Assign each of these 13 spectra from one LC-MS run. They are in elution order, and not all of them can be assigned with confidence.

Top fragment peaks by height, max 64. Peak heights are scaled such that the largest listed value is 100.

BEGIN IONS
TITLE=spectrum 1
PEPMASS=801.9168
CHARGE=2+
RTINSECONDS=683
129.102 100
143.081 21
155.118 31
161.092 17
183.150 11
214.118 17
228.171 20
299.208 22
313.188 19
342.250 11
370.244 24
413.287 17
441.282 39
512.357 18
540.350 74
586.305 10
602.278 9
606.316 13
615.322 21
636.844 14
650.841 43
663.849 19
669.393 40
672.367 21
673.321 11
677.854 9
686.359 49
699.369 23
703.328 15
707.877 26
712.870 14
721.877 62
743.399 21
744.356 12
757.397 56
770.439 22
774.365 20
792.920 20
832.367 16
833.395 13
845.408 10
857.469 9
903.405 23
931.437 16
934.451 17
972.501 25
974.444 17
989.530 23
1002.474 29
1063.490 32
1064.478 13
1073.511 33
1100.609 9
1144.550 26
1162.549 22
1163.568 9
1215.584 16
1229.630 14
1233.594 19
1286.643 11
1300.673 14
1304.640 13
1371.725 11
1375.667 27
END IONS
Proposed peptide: unknown

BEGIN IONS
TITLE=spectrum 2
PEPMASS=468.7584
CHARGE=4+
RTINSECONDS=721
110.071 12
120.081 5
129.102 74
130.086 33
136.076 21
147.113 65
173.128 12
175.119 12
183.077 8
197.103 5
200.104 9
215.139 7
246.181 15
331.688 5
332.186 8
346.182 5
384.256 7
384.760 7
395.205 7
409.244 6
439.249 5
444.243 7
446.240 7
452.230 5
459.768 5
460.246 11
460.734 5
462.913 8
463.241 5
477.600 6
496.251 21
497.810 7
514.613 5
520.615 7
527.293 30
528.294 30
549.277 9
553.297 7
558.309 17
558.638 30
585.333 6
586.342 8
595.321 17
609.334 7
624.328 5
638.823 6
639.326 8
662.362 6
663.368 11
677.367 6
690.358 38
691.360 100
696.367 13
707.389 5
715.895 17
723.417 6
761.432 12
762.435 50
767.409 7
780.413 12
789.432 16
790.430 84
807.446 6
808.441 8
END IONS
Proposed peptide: none found

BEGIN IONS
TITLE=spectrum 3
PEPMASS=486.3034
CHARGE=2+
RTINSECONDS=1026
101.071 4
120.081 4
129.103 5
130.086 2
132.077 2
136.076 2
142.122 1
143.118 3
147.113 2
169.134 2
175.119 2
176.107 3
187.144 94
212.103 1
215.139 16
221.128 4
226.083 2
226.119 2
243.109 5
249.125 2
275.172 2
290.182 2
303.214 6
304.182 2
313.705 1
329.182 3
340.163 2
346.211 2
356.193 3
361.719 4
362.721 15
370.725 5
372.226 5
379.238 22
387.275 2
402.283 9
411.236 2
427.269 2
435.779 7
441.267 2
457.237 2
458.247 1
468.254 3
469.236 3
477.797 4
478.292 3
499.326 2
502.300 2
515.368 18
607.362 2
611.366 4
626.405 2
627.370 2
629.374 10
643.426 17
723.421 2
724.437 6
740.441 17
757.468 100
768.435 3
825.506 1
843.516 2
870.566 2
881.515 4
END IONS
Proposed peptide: no reliable match

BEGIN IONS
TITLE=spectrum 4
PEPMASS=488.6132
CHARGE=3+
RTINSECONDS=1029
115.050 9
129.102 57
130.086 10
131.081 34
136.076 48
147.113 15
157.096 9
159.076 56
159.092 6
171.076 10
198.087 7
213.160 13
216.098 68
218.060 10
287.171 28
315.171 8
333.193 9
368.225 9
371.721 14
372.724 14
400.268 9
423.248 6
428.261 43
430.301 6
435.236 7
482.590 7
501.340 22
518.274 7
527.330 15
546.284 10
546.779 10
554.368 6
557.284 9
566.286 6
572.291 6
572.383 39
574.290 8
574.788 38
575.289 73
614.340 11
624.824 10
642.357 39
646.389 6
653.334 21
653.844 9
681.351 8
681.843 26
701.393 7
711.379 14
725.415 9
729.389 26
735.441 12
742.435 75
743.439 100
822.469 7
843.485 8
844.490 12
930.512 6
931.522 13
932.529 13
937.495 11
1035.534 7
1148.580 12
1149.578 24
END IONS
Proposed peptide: no confident match

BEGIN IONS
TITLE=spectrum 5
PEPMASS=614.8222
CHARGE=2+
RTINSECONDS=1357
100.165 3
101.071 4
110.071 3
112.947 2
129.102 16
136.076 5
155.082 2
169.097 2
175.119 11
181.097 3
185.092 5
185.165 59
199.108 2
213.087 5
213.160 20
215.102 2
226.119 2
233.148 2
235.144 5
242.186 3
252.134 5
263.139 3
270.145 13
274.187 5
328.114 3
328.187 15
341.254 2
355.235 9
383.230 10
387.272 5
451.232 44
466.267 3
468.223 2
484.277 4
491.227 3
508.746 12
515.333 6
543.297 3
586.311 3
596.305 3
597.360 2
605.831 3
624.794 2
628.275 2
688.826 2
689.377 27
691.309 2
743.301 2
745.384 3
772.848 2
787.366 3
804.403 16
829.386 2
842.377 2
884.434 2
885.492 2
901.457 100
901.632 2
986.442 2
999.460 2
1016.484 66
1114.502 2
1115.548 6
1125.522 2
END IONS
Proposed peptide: none found

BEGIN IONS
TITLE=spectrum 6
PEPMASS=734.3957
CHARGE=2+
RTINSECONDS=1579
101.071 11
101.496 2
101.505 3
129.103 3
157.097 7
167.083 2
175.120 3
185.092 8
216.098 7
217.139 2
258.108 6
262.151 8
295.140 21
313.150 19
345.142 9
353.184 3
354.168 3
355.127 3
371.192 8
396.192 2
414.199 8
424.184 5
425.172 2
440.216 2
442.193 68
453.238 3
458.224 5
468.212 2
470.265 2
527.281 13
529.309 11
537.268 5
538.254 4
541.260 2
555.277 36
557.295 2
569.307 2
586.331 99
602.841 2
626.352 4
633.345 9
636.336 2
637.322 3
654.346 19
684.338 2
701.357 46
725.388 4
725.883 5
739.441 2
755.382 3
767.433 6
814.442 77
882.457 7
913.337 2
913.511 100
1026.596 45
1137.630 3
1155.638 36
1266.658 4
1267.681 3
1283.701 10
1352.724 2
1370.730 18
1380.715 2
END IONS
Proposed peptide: no confident match

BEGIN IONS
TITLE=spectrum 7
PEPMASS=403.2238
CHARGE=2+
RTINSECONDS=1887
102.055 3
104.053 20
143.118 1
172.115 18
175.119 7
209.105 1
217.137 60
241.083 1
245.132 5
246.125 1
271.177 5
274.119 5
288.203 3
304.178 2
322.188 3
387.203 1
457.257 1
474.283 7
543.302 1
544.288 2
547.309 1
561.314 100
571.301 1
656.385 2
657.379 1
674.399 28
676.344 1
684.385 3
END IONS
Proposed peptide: MLVMGVR
Posterior probability: 45%
What each peak is: 175.12 [y_1], 561.31 [y_5], 674.40 [y_6], 245.13 [b_2], 544.29 [y_5-NH3], 657.38 [y_6-NH3], 217.14 [a_2], 387.20 [VMGV internal], 104.05 [imm. M]

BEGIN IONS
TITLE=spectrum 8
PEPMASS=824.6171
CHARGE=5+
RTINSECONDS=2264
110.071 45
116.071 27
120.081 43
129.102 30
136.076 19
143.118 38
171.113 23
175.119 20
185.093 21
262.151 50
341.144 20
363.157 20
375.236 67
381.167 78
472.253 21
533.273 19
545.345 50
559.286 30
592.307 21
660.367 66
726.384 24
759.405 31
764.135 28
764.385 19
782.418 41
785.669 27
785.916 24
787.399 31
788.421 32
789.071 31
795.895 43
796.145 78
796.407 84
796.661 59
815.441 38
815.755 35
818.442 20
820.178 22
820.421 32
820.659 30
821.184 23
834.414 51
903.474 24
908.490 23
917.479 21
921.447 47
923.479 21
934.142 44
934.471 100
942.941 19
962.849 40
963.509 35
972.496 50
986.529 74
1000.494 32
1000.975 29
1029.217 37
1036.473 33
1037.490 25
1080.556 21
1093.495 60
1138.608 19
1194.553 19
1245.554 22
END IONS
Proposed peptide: not identified

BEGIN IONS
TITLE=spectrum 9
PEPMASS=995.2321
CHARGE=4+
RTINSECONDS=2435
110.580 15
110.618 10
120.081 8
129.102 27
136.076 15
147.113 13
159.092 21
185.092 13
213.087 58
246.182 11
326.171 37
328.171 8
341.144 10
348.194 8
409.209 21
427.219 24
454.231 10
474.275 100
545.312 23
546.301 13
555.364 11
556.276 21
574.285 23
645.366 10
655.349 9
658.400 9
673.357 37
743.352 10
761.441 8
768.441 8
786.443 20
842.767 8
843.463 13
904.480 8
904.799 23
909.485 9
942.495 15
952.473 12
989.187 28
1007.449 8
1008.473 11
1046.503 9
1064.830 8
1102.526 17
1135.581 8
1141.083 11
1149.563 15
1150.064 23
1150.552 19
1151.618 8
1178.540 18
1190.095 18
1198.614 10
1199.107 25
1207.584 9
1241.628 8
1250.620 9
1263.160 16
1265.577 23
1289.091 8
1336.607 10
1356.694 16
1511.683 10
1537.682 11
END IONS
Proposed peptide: unidentified

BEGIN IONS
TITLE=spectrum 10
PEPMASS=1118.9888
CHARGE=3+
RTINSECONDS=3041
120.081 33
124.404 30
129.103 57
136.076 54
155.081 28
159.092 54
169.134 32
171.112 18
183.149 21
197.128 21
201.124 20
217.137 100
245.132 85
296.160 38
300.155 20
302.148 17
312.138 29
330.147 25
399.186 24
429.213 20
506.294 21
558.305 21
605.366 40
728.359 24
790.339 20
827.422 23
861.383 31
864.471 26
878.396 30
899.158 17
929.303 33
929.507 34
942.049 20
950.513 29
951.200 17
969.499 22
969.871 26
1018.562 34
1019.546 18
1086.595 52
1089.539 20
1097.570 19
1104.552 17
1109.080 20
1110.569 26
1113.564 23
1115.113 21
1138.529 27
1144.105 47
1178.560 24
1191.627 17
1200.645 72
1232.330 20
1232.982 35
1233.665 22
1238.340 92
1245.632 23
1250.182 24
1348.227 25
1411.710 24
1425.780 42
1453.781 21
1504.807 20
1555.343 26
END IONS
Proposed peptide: no reliable match

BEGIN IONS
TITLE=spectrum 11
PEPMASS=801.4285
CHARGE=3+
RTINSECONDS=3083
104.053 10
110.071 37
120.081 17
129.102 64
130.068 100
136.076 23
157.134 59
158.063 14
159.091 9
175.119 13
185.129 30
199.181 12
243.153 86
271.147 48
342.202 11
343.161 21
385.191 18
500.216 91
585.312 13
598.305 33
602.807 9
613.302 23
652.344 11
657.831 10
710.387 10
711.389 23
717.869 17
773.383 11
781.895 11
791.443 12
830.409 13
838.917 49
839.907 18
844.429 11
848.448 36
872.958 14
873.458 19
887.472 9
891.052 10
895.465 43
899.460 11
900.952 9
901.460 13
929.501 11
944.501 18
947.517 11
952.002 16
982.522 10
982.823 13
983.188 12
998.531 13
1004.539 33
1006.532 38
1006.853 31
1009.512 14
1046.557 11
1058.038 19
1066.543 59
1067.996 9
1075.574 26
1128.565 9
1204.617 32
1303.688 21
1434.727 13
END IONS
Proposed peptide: unassigned

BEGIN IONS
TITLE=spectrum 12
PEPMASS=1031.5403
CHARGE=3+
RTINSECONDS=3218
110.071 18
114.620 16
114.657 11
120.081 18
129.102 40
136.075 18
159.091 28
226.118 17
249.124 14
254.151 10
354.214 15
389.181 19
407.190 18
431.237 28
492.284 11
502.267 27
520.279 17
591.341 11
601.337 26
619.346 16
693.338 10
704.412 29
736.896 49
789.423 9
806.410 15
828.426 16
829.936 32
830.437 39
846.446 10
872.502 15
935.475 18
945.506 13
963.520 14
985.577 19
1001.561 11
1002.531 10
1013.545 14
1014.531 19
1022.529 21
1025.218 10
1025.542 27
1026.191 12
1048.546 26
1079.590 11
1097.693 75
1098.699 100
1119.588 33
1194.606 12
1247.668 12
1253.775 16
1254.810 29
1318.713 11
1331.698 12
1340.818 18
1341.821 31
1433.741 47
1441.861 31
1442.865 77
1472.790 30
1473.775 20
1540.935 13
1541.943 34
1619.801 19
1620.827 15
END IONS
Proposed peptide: unassigned
Seems to contain ions of: RVYATLPAIFGEDWPQKALELFDAGGAR (3+, m/z 1031.21): 431.24 [y_5], 704.41 [b_6], 806.41 [y_8], 872.50 [b_8], 985.58 [b_9], 1048.55 [y_10], 1247.67 [y_12], 1318.71 [b_12], 1433.74 [b_13], 1472.79 [y_14]

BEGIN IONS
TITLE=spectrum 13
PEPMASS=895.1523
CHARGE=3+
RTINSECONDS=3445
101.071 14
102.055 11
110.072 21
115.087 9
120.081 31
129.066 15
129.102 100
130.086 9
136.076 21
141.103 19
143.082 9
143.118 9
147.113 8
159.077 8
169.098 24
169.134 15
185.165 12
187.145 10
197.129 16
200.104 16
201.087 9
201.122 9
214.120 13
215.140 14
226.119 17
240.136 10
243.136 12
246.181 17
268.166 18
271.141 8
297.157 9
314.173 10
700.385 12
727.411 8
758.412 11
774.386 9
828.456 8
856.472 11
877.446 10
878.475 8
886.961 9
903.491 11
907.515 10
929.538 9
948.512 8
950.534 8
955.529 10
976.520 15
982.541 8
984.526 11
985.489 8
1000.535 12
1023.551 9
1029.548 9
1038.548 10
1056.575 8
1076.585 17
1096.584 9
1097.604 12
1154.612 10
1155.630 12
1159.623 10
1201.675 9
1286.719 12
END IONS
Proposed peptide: not identified

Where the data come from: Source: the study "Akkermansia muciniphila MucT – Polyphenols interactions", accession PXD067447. Species sampled: Akkermansia muciniphila ATCC BAA-835. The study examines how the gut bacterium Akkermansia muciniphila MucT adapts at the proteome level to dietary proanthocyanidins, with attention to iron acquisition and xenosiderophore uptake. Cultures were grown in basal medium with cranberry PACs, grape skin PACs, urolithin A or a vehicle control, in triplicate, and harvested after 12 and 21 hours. Sample conditions: strain: MucT (ATCC BAA-835); material: cells; medium: basal medium; treatment: vehicle control; time: 21 h. The proteins were cleaved with trypsin. Mass spectrometer Orbitrap Exploris 480, fragmentation HCD.